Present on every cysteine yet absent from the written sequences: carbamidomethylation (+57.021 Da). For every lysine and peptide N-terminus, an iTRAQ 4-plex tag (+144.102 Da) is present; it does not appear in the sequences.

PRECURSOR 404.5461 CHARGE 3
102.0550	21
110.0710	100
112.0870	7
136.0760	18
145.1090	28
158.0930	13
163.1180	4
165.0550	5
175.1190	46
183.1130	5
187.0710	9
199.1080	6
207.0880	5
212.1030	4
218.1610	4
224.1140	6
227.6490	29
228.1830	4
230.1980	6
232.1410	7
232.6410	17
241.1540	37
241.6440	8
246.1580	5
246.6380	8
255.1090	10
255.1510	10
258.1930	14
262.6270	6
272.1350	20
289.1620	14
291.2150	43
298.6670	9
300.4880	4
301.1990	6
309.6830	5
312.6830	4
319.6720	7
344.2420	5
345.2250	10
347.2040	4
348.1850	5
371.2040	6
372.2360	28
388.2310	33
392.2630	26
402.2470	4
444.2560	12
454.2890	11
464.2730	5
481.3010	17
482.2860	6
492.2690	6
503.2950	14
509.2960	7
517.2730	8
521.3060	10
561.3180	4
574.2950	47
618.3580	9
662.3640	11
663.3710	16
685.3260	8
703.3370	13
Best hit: INHEGEVNR
Assignment confidence: 99%
PTMs: only the fixed ones | Monoisotopic mass: 1210.6176 Da | Precursor mass error: -1.0 ppm | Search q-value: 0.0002 | Measured neutral mass: 1210.616 Da
Annotation: immonium E at 102.0550; immonium H at 110.0710; immonium R-NH3 at 112.0870; cleaved tag at 145.1090; y1-NH3 at 158.0930; y1 at 175.1190; EG internal at 187.0710; a1 at 230.1980; b3-NH3++ at 246.6380; b3++ at 255.1510; b1 at 258.1930; y2-NH3 at 272.1350; y2 at 289.1620; b4++ at 319.6720; a2 at 344.2420; b5++ at 348.1850; y3-NH3 at 371.2040; b2 at 372.2360; y3 at 388.2310; a3 at 481.3010; b3-NH3 at 492.2690; b3 at 509.2960; y4 at 517.2730; y5 at 574.2950; y6-H2O at 685.3260; y6 at 703.3370

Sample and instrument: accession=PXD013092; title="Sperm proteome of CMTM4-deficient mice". This one is from Mus musculus. Digestion: trypsin. Mass spectrometer: Q Exactive.